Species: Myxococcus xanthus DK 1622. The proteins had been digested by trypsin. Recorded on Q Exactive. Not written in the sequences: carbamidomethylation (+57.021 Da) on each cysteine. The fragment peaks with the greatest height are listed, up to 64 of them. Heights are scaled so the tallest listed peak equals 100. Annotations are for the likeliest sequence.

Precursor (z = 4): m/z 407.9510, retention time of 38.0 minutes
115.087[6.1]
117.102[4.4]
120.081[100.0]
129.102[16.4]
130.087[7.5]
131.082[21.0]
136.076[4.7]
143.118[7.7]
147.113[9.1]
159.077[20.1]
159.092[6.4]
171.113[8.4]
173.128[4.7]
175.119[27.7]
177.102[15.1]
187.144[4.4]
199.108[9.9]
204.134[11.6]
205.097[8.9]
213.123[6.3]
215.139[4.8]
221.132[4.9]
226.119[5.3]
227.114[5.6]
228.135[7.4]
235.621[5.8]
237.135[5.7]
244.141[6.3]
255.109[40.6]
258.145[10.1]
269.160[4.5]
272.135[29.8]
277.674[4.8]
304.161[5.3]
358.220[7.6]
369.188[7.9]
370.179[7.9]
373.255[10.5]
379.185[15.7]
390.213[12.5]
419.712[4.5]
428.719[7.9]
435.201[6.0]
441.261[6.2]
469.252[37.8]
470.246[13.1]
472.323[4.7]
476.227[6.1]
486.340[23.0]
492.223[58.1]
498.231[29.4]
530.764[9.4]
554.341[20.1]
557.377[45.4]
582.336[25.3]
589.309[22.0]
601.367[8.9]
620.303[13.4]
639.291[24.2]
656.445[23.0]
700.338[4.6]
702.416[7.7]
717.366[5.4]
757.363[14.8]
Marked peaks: 147.11 y1 | 204.13 y2 | 390.21 y3 | 620.30 y5 | 757.36 y6 | 379.19 y6++ | 428.72 y7++ | 530.76 y9++ | 272.14 b2 | 369.19 b3 | 498.23 b4 | 129.10 y1-H2O | 130.09 y1-NH3 | 370.18 y6-H2O++ | 419.71 y7-H2O++ | 255.11 b2-NH3 | 244.14 a2 | 120.08 imm F | 159.09 imm W
Putative peptide: DRPEAGFVHTEWGK - near certain
PTMs: none
Molecular formula: C73H105N21O22
Calculated mass: 1627.7743 Da
Mass error: +0.4 ppm
Backbone bonds with an ion: 10 of 13
Protein match: 6-phosphogluconate dehydrogenase, decarboxylating (gnd, Q1DDR1)
Position in protein: 461-474
Taxon: Myxococcus xanthus
Observed mass: 1627.775 Da
Residues the ladder does not order: D1-R2, G6-F7, T10-E11
Probable co-eluting peptide: SAVALVVR (2+, m/z 407.76): 159.08 b2 | 175.12 y1 | 258.15 b3 | 373.26 y3 | 486.34 y4 | 557.38 y5 | 656.45 y6